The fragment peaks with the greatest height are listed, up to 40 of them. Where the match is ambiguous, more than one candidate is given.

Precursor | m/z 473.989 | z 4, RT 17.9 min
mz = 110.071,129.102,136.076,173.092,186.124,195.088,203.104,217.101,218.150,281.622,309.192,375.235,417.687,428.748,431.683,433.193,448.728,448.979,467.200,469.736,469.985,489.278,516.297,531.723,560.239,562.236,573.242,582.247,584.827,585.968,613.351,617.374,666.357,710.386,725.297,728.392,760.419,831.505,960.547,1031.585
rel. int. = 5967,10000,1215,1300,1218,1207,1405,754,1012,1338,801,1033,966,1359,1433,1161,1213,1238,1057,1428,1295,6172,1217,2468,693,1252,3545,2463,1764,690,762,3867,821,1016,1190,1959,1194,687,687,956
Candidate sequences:
1) HGTHEYHAETIKNVRT (99%)
Share of listed intensity explained: 65% | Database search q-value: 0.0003 | Protein match: Pyruvate kinase PKM (PKM, P14618) | Species: Homo sapiens | Precursor neutral mass: 1891.927 Da | Order not fixed by the main ion series: T3-H4, V14-T16
Marked peaks: 375.24 -> y3, 489.28 -> y4, 617.37 -> y5, 309.19 -> y5^2, 831.51 -> y7, 960.55 -> y8, 1031.59 -> y9, 516.30 -> y9^2, 584.83 -> y10^2, 666.36 -> y11^2, 585.97 -> y15^3, 195.09 -> b2, 433.19 -> b4, 217.10 -> b4^2, 562.24 -> b5, 281.62 -> b5^2, 725.30 -> b6, 431.68 -> b7^2, 467.20 -> b8^2, 531.72 -> b9^2, 582.25 -> b10^2, 573.24 -> b10-18^2, 469.74 -> prec-17^4, 110.07 -> immonium H, 136.08 -> immonium Y, 469.99 -> prec-17^4 M+1

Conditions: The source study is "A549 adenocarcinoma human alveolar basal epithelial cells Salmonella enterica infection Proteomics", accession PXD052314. The study covers Escherichia coli and Homo sapiens. Conditions of this sample: strain: A549; material: cells. The samples were not digested with a protease. Instrument: Orbitrap Exploris 480; fragmentation: HCD.